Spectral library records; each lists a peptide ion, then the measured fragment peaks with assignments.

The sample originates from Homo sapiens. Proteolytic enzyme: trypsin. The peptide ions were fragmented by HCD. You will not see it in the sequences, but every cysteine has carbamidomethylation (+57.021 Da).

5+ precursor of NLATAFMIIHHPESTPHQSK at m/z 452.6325
110.071	36	immonium H
120.081	97	immonium F
129.102	16	y1-H2O
141.102	14	?
145.097	41	?
155.081	19	?
155.118	14	?
173.092	32	y3-NH3 2+
183.113	25	?
191.118	29	int AF-CO
199.107	12	int TP
199.180	18	?
200.139	100	a2
203.118	21	?
217.137	39	int MI-CO
219.113	15	int AF
226.118	19	?
228.134	32	b2
234.144	13	y2
235.119	15	int HP
245.131	12	int MI
251.121	25	int FM-CO
251.150	27	int IH
258.099	17	?
265.118	15	?
272.175	16	?
275.124	33	int HH
279.116	15	int FM
298.661	23	y5 2+
299.168	12	b3
333.191	14	?
337.501	27	y9 3+
362.203	12	y3
364.237	14	?
382.208	12	b4-H2O
388.209	33	int IHH
428.874	32	y11 3+
437.203	14	?
448.224	13	?
466.568	34	y12 3+
499.262	12	y4
504.262	53	y13 3+
505.748	54	y9 2+
528.793	21	?
533.271	23	?
547.942	28	y14 3+
565.269	18	y10-H2O 2+
574.277	48	y10 2+
584.270	15	?
596.315	49	y5
596.965	26	y15 3+
597.305	44	y15 3+ 13C
597.631	16	?
620.980	16	?
632.333	12	?
642.806	36	y11 2+
643.307	38	y11 2+ 13C
699.348	44	y12 2+
755.892	43	y13 2+
784.392	25	y7
821.412	26	y14 2+
821.912	32	y14 2+ 13C
895.443	12	?
1010.489	72	y9
ID confidence: firm

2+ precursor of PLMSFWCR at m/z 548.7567
101.071	5	?
102.056	7	?
104.053	8	immonium M
110.072	39	?
112.087	5	immonium R-NH3
120.081	59	immonium F
129.102	22	?
130.065	6	?
130.087	8	?
133.086	6	?
136.076	33	?
147.113	14	?
158.092	6	y1-NH3
159.092	11	immonium W
166.123	9	?
169.134	9	?
173.129	7	?
175.119	28	y1
183.149	97	a2
185.092	5	?
185.165	8	?
199.181	12	?
201.124	9	?
207.113	10	?
211.144	49	b2
213.159	6	?
217.135	7	?
223.155	5	?
227.175	6	?
233.165	17	?
251.150	7	?
258.108	5	?
261.160	9	?
288.203	5	?
318.122	5	y2-NH3
321.156	5	?
382.190	5	?
391.235	18	?
401.228	6	?
411.208	9	b4-H2O
426.756	11	?
444.746	5	?
467.748	12	?
504.206	6	y3-NH3
520.304	53	?
521.232	14	y3
531.223	7	?
543.751	6	?
578.305	5	?
602.363	9	?
608.273	15	?
668.297	13	y4
715.445	8	?
724.294	5	?
742.374	9	?
755.329	49	y5
834.447	7	?
837.377	6	?
885.434	6	?
886.369	100	y6
906.407	5	?
930.477	7	?
949.437	6	?
999.454	41	y7
ID confidence: firm

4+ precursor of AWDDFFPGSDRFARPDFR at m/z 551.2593
120.081	40	immonium F
130.065	10	?
132.081	24	?
136.076	5	?
158.084	3	?
159.092	22	immonium W
170.060	12	?
175.119	10	y1
185.055	5	int SD-H2O
185.108	4	?
187.087	48	?
203.067	3	int SD
230.129	44	a2
231.061	13	int DD
235.108	10	int DF-CO
258.124	22	b2
263.103	7	int DF
267.149	13	?
285.087	7	?
302.113	4	int WD
305.162	3	y2-NH3
322.188	100	y2
332.125	3	?
350.135	4	?
355.530	6	y8 3+
357.140	7	int PGSD
372.202	4	y6-H2O 2+
373.152	3	b3
378.130	16	int DDF
468.567	4	?
468.902	6	?
474.241	18	y12 3+
523.263	6	y13 3+
523.599	8	y13 3+ 13C
532.790	9	y8 2+
534.266	6	y4
542.255	3	?
572.286	13	y14 3+
610.630	8	y15 3+
610.963	11	y15 3+ 13C
623.803	7	?
632.809	6	?
633.309	7	?
643.300	4	?
648.971	17	y16 3+
653.820	9	y11-NH3 2+
680.841	12	?
689.851	4	?
690.346	4	?
693.339	5	?
693.840	5	?
697.336	11	?
701.853	14	y12-H2O 2+
702.347	32	y12-NH3 2+
710.858	27	y12 2+
754.845	6	?
755.349	7	?
775.880	10	y13-NH3 2+
784.396	3	y13 2+
803.862	3	?
812.364	18	?
895.407	3	?
1082.502	9	?
1099.531	3	?
ID confidence: firm